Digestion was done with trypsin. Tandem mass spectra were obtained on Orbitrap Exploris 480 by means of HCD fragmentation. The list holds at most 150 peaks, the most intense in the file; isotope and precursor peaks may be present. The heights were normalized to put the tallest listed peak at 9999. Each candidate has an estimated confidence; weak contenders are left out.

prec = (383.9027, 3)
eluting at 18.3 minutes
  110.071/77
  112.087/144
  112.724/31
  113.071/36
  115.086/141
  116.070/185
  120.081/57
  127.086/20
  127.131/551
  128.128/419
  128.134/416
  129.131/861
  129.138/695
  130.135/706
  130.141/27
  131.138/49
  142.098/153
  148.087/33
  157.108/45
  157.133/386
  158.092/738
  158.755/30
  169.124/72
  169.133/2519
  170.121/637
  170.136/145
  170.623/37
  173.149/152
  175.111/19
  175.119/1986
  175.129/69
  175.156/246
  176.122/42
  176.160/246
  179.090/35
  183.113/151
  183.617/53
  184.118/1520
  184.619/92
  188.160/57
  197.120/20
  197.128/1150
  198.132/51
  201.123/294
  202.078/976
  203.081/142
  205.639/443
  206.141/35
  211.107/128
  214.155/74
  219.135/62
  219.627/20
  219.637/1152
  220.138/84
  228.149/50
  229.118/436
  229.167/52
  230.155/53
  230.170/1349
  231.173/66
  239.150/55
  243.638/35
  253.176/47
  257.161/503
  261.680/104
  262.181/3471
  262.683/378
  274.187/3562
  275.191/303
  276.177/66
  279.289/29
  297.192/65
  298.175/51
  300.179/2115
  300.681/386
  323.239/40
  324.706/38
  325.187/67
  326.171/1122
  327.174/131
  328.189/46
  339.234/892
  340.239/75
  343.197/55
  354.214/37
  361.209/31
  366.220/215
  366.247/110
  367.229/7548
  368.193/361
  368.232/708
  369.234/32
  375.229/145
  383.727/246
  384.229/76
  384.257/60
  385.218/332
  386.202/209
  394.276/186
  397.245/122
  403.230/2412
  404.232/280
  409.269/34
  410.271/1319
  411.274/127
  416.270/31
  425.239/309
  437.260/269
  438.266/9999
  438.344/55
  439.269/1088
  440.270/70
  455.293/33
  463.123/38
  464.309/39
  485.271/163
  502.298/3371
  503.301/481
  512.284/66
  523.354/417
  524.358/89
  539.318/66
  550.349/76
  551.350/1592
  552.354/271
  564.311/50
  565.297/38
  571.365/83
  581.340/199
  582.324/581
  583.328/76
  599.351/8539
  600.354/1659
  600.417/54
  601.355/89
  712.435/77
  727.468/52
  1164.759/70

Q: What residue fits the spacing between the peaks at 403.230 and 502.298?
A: Gap 99.068: valine (V), residue mass 99.068.

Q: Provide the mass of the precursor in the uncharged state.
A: 1148.686 Da [(m/z − 1.00728) × 3].

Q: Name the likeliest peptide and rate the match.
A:
1. [+229.1629]-HAIPVEVR, very high

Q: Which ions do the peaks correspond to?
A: b2 at 438.266, y5 at 599.351, b1 at 367.229, y2 at 274.187, y4 at 502.298, int. PV-28 at 169.133, y3 at 403.230, y5(2+) at 300.179, y1 at 175.119, y5 M+1 at 600.354, b3 at 551.350, b1(2+) at 184.118, whole tag at 230.170, a2 at 410.271, b2(2+) at 219.637, int. PV at 197.128, int. PVE at 326.171, b2 M+1 at 439.269, a1 at 339.234, tag reporter at 129.131, y1-17 at 158.092, b1 M+1 at 368.232, tag reporter at 130.135, tag reporter at 129.138, y5-17 at 582.324, tag reporter at 127.131, y2-17 at 257.161, y4 M+1 at 503.301, int. VE at 229.118, tag reporter at 128.128, a3 at 523.354, tag reporter at 128.134, y5(2+) M+1 at 300.681, y3-18 at 385.218, int. PVEV at 425.239, y2 M+1 at 275.191, int. VE-28 at 201.123, y3 M+1 at 404.232, b3 M+1 at 552.354, y3-17 at 386.202, y5-18 at 581.340, y4-17 at 485.271, int. PV-28 M+1 at 170.136, immonium R-17 at 112.087, int. PVE M+1 at 327.174, int. VE-18 at 211.107, a2 M+1 at 411.274, b1(2+) M+1 at 184.619, a3 M+1 at 524.358, y5 M+2 at 601.355, b2(2+) M+1 at 220.138, y6 at 712.435, immonium H at 110.071, y5-17 M+1 at 583.328, a1 M+1 at 340.239, b2 M+2 at 440.270, b3(2+) at 276.177, whole tag M+1 at 231.173, int. PV M+1 at 198.132, tag reporter at 131.138, int. VEV at 328.189, y1-18 at 157.108, y1 M+1 at 176.122, b4(2+) at 324.706, b1 M+2 at 369.234, tag reporter at 130.141

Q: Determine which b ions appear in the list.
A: b1, b2, b3 and b4.

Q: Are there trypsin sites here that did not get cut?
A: None present.